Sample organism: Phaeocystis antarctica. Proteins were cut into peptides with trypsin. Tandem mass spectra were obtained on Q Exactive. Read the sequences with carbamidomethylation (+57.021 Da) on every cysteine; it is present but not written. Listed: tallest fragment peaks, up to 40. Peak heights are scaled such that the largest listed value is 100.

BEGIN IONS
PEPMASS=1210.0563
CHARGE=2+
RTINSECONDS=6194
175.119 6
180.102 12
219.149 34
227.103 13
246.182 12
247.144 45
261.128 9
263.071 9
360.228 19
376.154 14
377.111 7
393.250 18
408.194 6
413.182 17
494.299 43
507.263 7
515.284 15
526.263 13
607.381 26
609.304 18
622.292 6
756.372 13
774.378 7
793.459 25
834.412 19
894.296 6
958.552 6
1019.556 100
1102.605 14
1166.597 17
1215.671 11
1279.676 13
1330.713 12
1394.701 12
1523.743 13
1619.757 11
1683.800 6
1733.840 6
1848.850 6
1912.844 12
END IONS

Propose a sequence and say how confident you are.
VFIM[Oxidation]DNCEDLM[Oxidation]PEWLTFVK
How sure: 99%

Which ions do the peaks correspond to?
246.182	y2 +VK
393.250	y3 +F
494.299	y4 +T
607.381	y5 +L
793.459	y6 +W
1019.556	y8 +PE
1166.597	y9 +M[Oxidation]
1279.676	y10 +L
1394.701	y11 +D
1523.743	y12 +E
1912.844	y15 +DNC
247.144	b2 +VF
360.228	b3 +I
507.263	b4 +M[Oxidation]
622.292	b5 +D
1215.671	y10-CH4SO
1848.850	y15-CH4SO
219.149	a2
227.103	int. PE
261.128	int. IM[Oxidation]
263.071	int. M[Oxidation]D
376.154	int. IM[Oxidation]D
377.111	int. M[Oxidation]DN
408.194	int. FIM[Oxidation]
413.182	int. PEW
526.263	int. PEWL
774.378	int. PEWLTF

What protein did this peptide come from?
Histidine kinase/HSP90-like ATPase domain-containing protein (PANT1444_LOCUS2762, A0A6T7NR60), residues 348 to 366; number of other genes with the same peptide: 1.

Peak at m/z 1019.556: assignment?
It is y8 at m/z 1019.556: the last 8 residues (PEWLTFVK), charge 1+.